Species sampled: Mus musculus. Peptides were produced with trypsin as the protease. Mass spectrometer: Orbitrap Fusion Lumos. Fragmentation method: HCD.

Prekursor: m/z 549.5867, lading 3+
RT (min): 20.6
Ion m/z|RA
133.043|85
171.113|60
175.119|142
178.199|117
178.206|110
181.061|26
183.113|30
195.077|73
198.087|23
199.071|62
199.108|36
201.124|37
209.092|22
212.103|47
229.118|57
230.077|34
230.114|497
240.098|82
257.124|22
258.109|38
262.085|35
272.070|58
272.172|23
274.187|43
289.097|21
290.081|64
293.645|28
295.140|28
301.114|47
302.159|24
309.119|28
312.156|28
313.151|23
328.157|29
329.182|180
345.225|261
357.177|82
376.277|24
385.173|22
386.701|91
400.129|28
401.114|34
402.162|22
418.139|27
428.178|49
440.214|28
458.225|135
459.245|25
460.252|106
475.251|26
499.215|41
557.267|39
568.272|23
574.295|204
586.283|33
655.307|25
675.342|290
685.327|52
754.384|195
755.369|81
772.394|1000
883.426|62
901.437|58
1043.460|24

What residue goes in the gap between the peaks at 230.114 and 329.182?
Difference 99.068, in line with valine (V) (residue mass 99.068).

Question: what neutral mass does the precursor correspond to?
1645.738 Da, obtained as 3 × (m/z − 1.00728).

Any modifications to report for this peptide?
Yes. Mods: carbamidomethylation on C6.

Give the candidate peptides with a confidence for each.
{"TQVEQC[Carbamidomethyl]EPTNDAVR": "confident, 99%"}

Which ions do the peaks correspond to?
133.043 C(cam) immonium, 171.113 int(AV), 175.119 y1, 199.108 int(PT), 201.124 int(VE-CO), 212.103 b2-H2O, 229.118 int(VE), 230.077 int(ND), 230.114 b2, 240.098 int(EQ-H2O), 258.109 int(EQ), 262.085 int(C[Carbamidomethyl]E-CO), 272.070 int(C[Carbamidomethyl]E-H2O), 274.187 y2, 289.097 int(QC[Carbamidomethyl]), 290.081 int(C[Carbamidomethyl]E), 295.140 int(PTN-H2O), 301.114 int(NDA), 312.156 b3-NH3, 313.151 int(PTN), 329.182 b3, 345.225 y3, 357.177 int(QVE), 386.701 y7^2+, 400.129 int(EQC[Carbamidomethyl]-H2O), 402.162 int(TNDA), 418.139 int(EQC[Carbamidomethyl]), 428.178 int(PTND), 440.214 b4-H2O, 458.225 b4, 460.252 y4, 499.215 int(PTNDA), 557.267 y5-NH3, 568.272 b5-H2O, 574.295 y5, 586.283 b5, 675.342 y6, 754.384 y7-H2O, 755.369 y7-NH3, 772.394 y7, 883.426 y8-H2O, 901.437 y8, 1043.460 y9-H2O

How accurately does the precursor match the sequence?
The error is +1.0 ppm, given a calculated m/z of 549.5861.

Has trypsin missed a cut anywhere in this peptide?
No missed sites.

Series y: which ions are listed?
y1, y2, y3, y4, y5, y6, y7 and y8.

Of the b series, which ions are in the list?
b2, b3, b4 and b5.